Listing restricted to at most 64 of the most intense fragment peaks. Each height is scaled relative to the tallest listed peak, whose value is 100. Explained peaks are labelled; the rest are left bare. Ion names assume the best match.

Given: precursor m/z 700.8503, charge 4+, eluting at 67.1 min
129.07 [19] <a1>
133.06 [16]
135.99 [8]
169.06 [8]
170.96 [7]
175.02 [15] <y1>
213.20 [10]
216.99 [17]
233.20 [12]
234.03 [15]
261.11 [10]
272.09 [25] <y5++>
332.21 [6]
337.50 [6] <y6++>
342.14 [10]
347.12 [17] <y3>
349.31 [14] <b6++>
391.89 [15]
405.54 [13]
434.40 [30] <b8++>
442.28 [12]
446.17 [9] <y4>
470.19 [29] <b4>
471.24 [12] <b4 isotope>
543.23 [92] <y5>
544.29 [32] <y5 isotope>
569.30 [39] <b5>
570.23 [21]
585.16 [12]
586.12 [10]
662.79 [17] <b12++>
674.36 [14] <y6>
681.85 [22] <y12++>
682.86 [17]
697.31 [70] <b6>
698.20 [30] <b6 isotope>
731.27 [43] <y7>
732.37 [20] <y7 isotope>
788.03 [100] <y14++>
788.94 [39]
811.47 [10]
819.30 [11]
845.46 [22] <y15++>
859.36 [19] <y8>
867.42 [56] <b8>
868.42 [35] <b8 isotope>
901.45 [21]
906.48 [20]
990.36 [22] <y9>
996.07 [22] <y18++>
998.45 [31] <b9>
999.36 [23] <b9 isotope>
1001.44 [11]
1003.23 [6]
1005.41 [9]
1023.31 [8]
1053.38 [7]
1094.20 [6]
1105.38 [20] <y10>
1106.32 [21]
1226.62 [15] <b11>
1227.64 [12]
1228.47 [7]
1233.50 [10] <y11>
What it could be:
1. RELAVQLGMLDPDEKDMQGMPVTAR (secure, 99%)
Molecular formula: C117H198N34O39S3 | Theoretical neutral mass: 2799.3718 Da | Intensity explained: 70% | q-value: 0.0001 | Protein's organism: Xenopus laevis | Neutral mass: 2799.372 Da | Residues the ladder does not order: R1-A4, T23-A24

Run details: Biological source: Xenopus laevis. The sample: material: egg extract; extract: biotinylated H3.3 N-terminal tail peptide pull-down, streptavidin beads. Digested with trypsin. Measured on Orbitrap Fusion (HCD). MS2 resolution: low (0.5 m/z tolerance).